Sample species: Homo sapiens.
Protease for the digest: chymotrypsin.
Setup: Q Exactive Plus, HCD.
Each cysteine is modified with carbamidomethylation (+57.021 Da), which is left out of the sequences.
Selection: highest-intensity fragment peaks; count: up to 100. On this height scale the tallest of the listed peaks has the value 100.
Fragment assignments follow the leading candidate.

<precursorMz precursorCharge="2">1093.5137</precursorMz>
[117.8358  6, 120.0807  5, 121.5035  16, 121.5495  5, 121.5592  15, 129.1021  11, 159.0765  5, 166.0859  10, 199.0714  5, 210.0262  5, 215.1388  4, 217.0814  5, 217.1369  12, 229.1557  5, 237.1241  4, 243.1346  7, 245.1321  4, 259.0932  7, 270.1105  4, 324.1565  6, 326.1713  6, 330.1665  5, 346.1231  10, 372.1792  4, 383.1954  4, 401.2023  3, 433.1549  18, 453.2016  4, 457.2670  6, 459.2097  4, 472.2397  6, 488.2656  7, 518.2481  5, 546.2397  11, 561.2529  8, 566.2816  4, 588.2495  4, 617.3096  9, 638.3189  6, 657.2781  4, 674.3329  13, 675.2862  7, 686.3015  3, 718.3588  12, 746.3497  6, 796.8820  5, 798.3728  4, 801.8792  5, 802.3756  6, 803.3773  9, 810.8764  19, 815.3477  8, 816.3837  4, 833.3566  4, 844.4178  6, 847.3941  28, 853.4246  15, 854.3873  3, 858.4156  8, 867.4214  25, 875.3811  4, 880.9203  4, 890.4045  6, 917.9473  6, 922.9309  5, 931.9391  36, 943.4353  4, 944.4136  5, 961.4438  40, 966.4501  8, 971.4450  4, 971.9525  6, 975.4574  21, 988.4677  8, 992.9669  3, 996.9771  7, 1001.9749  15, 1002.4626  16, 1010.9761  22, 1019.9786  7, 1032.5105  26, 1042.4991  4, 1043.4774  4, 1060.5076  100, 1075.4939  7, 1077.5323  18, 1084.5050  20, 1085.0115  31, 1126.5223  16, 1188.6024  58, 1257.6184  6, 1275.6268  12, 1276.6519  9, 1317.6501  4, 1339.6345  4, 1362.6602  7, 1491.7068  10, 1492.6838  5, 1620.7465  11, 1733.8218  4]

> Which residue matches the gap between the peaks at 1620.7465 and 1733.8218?
Gap 113.0753: leucine or isoleucine (L/I), residue mass 113.0841.

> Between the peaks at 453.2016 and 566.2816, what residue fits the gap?
The observed gap, 113.0800, agrees with the residue mass of leucine or isoleucine (L/I), 113.0841.

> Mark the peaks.
ion	m/z
b9	1060.5076
b10	1188.6024
b8	961.4438
b16(2+)	931.9391
p-NH3(2+)	1085.0115
b7	847.3941
a9	1032.5105
b15(2+)	867.4214
b18(2+)	1010.9761
b17(2+)	975.4574
p-H2O(2+)	1084.5050
b14(2+)	810.8764
int SSEE	433.1549
b18-NH3(2+)	1002.4626
y10	1126.5223
b18-H2O(2+)	1001.9749
b11	1275.6268
a2	217.1369
b6	718.3588
b14	1620.7465
int SEE	346.1231
y1	166.0859
b13	1491.7068
b5	617.3096
b17-H2O(2+)	966.4501
b15-H2O(2+)	858.4156
b4	488.2656
int EE	259.0932
int EI	243.1346
b12	1362.6602
y17(2+) iso1	971.9525
b11-H2O	1257.6184
b13(2+)	746.3497
b11(2+)	638.3189
y3	324.1565
b14-NH3(2+)	802.3756
int SE-H2O	199.0714
b14-H2O(2+)	801.8792
b16-H2O(2+)	922.9309
int SE	217.0814
int IES	330.1665
int SA	159.0765
immonium F	120.0807
b8-NH3	944.4136
y4	453.2016
b15	1733.8218
int SEEI	459.2097
b2	245.1321
y5	566.2816
b8-H2O	943.4353
y12	1339.6345
y17(2+)	971.4450
b9-H2O	1042.4991
b9-NH3	1043.4774
y2	237.1241
int EI-CO	215.1388
int IESA	401.2023

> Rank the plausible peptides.
1. MISRETENVKSSEEIESAF - 99%

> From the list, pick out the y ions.
y1, y2, y3, y4, y5, y10, y12 and y17.

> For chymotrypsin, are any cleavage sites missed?
Zero.